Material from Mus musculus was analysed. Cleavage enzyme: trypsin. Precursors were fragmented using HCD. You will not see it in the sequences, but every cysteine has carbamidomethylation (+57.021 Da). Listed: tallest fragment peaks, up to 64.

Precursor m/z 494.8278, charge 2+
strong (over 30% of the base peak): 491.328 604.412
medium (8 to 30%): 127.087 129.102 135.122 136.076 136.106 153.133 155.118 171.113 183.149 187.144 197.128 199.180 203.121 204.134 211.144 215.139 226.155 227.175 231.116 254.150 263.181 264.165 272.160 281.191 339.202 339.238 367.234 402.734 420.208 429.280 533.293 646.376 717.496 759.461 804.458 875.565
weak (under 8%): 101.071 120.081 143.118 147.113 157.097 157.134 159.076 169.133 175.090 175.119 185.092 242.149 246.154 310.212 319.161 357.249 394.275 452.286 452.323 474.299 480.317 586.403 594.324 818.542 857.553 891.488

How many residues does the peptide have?
A total of 9 residues.

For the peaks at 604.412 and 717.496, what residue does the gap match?
The peaks are 113.084 apart, matching leucine or isoleucine (L/I) with residue mass 113.084.

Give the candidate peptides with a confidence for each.
LGTLLPLQK[Label:13C(6)]
Confidence: very strong, 99%

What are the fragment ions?
101.07 (Q immonium), 135.12 (y1-H2O+), 136.11 (y1-NH3+), 143.12 (a2+), 153.13 (y1+), 159.08 (internal GT), 171.11 (b2+), 183.15 (internal LP-CO), 187.14 (internal TL-CO), 197.13 (internal TL-H2O), 199.18 (internal LL-CO), 211.14 (internal LP), 215.14 (internal TL), 227.18 (internal LL), 242.15 (internal LQ), 254.15 (b3-H2O+), 263.18 (y2-H2O+), 264.17 (y2-NH3+), 272.16 (b3+), 281.19 (y2+), 339.20 (internal PLQ), 367.23 (b4-H2O+), 394.28 (y3+), 429.28 (y8-H2O++), 452.29 (internal LPLQ), 474.30 (y4-NH3+), 480.32 (b5-H2O+), 491.33 (y4+), 604.41 (y5+), 717.50 (y6+), 818.54 (y7+), 857.55 (y8-H2O+), 875.57 (y8+)

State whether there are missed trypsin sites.
No, none.

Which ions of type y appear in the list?
y1, y2, y3, y4, y5, y6, y7 and y8.